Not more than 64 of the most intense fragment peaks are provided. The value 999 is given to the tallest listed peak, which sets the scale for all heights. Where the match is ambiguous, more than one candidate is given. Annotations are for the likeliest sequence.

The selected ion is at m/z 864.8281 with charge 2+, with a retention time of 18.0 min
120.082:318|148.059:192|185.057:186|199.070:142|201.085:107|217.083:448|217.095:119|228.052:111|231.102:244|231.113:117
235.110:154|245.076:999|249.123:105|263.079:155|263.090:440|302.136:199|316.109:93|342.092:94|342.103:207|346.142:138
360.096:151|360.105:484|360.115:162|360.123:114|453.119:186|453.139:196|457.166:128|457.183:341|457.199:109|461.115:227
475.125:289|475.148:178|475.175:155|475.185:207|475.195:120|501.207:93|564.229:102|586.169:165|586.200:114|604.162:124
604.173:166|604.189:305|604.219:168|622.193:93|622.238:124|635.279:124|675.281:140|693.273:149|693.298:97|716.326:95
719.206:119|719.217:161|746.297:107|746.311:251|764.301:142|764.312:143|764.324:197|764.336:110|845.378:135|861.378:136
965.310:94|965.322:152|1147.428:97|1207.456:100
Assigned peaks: 148.06 y1 +E | 263.09 y2 +D | 622.19 y5 +DDE | 965.32 y8 +VDE | 245.08 b2 +ED | 622.24 b5 +FTE | 693.27 b6 +A | 764.31 b7 +A | 604.17 y5-H2O | 475.19 b4-H2O | 604.22 b5-H2O | 746.30 b7-H2O | 845.38 b8-H2O | 217.08 a2 | 302.14 internal-TEA | 342.09 internal-DED-H2O | 360.11 internal-DED | 475.13 internal-DEDD | 120.08 immonium F
Proposed sequence: EDFTEAAVDEDDEDE
Estimated confidence: high, 99%
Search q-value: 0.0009
From protein: Amyloid beta precursor like protein 2 (APLP2, Q06481)
Organism: Homo sapiens

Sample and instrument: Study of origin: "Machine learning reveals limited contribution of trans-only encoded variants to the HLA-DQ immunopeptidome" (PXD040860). The sample comes from Homo sapiens. Experimental condition: run type: fraction series; strain: IHW09063; material: HLA-homozygous B lymphoblastoid cells; medium: RPMI with 15% fetal bovine serum and sodium pyruvate; extract: HLA-DQ-bound peptides (SPVL3 antibody affinity eluate); fraction: RP-HPLC fraction 20. Note that the peptides were measured with no protease digestion. Instrument for these spectra: TripleTOF 5600.